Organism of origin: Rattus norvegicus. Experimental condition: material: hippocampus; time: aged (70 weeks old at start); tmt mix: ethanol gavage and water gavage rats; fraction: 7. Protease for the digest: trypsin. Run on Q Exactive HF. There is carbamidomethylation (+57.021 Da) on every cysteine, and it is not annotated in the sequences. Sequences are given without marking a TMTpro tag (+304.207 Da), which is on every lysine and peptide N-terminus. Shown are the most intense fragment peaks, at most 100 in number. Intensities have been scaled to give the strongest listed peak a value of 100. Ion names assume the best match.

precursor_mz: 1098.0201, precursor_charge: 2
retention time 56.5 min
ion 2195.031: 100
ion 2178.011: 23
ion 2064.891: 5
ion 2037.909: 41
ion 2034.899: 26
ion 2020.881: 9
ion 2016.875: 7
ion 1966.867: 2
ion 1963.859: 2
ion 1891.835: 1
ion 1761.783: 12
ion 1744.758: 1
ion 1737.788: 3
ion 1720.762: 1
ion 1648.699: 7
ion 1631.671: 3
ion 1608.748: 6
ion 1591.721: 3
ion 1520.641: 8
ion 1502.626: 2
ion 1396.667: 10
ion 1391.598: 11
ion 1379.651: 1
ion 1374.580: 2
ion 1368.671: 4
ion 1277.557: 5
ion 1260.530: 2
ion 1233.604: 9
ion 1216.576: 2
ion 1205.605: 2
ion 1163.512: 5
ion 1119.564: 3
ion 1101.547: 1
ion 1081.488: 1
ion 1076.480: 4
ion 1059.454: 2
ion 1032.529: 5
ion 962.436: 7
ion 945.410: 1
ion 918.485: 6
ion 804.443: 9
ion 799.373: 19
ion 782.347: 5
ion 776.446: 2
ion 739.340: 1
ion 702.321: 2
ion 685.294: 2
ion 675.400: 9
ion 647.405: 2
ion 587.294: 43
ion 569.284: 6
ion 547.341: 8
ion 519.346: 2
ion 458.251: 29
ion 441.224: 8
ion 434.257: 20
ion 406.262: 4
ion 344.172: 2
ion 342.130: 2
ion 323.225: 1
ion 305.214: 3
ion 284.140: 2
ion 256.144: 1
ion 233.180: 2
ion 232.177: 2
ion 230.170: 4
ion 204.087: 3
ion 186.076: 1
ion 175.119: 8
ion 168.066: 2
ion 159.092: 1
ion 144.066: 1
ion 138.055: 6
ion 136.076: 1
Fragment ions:
175.12,y1 +R
458.25,y3 +PW
587.29,y4 +E
702.32,y5 +D
799.37,y6 +P
962.44,y7 +Y
1076.48,y8 +N
1163.51,y9 +S
1277.56,y10 +N
1391.60,y11 +N
1520.64,y12 +E
1648.70,y13 +Q
1761.78,y14 +L
434.26,b1 +E
547.34,b2 +L
675.40,b3 +Q
804.44,b4 +E
918.49,b5 +N
1032.53,b6 +N
1119.56,b7 +S
1233.60,b8 +N
1396.67,b9 +Y
1608.75,b11 +PD
1737.79,b12 +E
344.17,y2-NH3
441.22,y3-NH3
569.28,y4-H2O
685.29,y5-NH3
782.35,y6-NH3
945.41,y7-NH3
1059.45,y8-NH3
1260.53,y10-NH3
1374.58,y11-NH3
1502.63,y12-H2O
1631.67,y13-NH3
1744.76,y14-NH3
1101.55,b7-H2O
1216.58,b8-NH3
1379.65,b9-NH3
1591.72,b11-NH3
1720.76,b12-NH3
406.26,a1
519.35,a2
647.41,a3
776.45,a4
1205.61,a8
1368.67,a9
2195.03,parent
256.14,internal-PW-CO
284.14,internal-PW
342.13,internal-PDE
136.08,imm Y
159.09,imm W
305.21,intact tag
Peptide call: ELQENNSNYPDEPWR [firm]
Calculated monoisotopic mass: 2194.0252 Da; Bonds covered: 13 of 14; Protein match: Similar to RalBP1 associated Eps domain containing protein 2 (RalBP1-interacting protein 2) (Predicted) (Reps2, A6K2P2); Neutral mass: 2194.026 Da; Residues the ladder does not order: P13-W14